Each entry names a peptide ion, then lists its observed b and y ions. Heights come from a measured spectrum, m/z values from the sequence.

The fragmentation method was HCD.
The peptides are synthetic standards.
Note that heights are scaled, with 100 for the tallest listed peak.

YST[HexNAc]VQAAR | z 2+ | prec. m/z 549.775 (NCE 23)
[
175.119   13 = y1+
246.156   13 = y2+
251.103   87 = b2+
317.193   33 = y3+
445.252   100 = y4+
544.320   53 = y5+
848.447   13 = y6+
]

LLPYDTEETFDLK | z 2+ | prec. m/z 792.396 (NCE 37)
[
147.113   45 = y1+
227.175   22 = b2+
260.197   85 = y2+
375.224   41 = y3+
522.292   39 = y4+
623.340   52 = y5+
679.312   12 = y11++
752.383   33 = y6+
881.425   24 = y7+
982.473   53 = y8+
1097.500   100 = y9+
1260.563   64 = y10+
1357.616   22 = y11+
]

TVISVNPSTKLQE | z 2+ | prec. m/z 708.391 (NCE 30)
[
148.060   9 = y1+
201.123   100 = b2+
276.119   9 = y2+
314.207   22 = b3+
389.203   2 = y3+
401.239   16 = b4+
401.719   6 = y7++
458.740   3 = y8++
514.293   1 = b10++
517.298   11 = y4+
608.333   3 = y11++
614.351   5 = b6+
618.346   7 = y5+
705.378   6 = y6+
802.430   72 = y7+
916.473   36 = y8+
1015.542   9 = y9+
1027.578   2 = b10+
1102.574   24 = y10+
1140.662   10 = b11+
1215.658   12 = y11+
1268.721   2 = b12+
]

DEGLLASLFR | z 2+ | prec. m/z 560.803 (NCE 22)
[
175.119   3 = y1+
245.077   32 = b2+
302.098   54 = b3+
322.187   9 = y2+
353.716   1 = y6++
415.182   56 = b4+
435.271   7 = y3+
438.769   3 = y8++
522.303   37 = y4+
528.266   28 = b5+
593.341   81 = y5+
599.304   13 = b6+
686.336   3 = b7+
706.425   100 = y6+
799.420   2 = b8+
819.509   7 = y7+
876.530   38 = y8+
]

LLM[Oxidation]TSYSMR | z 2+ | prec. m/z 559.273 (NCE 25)
[
175.119   4 = y1+
227.175   39 = b2+
306.159   3 = y2+
374.211   15 = b3+
393.191   10 = y3+
446.189   45 = y7++
475.258   3 = b4+
502.731   40 = y8++
556.255   19 = y4+
562.291   3 = b5+
643.287   25 = y5+
744.334   68 = y6+
891.370   100 = y7+
1004.454   7 = y8+
]

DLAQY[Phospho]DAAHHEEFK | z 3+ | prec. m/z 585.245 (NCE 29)
[
147.113   7 = y1+
229.118   28 = b2+
294.181   10 = y2+
300.155   5 = b3+
413.696   1 = y6++
423.224   2 = y3+
484.733   4 = y8++
542.246   3 = y9++
552.266   4 = y4+
663.761   32 = y10++
689.325   8 = y5+
727.790   16 = y11++
763.309   100 = y12++
826.384   7 = y6+
897.421   4 = y7+
968.458   3 = y8+
1083.485   1 = y9+
1326.515   4 = y10+
]

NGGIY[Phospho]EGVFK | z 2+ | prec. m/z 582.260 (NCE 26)
[
147.113   12 = y1+
172.072   23 = b2+
229.093   36 = b3+
294.181   23 = y2+
342.177   9 = b4+
393.250   1 = y3+
450.271   12 = y4+
468.217   23 = y7++
496.728   20 = y8++
525.239   23 = y9++
579.314   18 = y5+
585.207   1 = b5+
822.343   100 = y6+
870.339   3 = b8+
935.427   23 = y7+
992.449   25 = y8+
1049.470   9 = y9+
]

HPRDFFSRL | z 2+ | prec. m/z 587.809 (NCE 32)
[
132.102   15 = y1+
235.119   38 = b2+
400.696   15 = b6++
470.754   33 = y7++
506.247   46 = b4+
519.280   85 = y8++
522.262   100 = b8++
669.372   72 = y5+
784.399   35 = y6+
800.384   19 = b6+
887.416   16 = b7+
]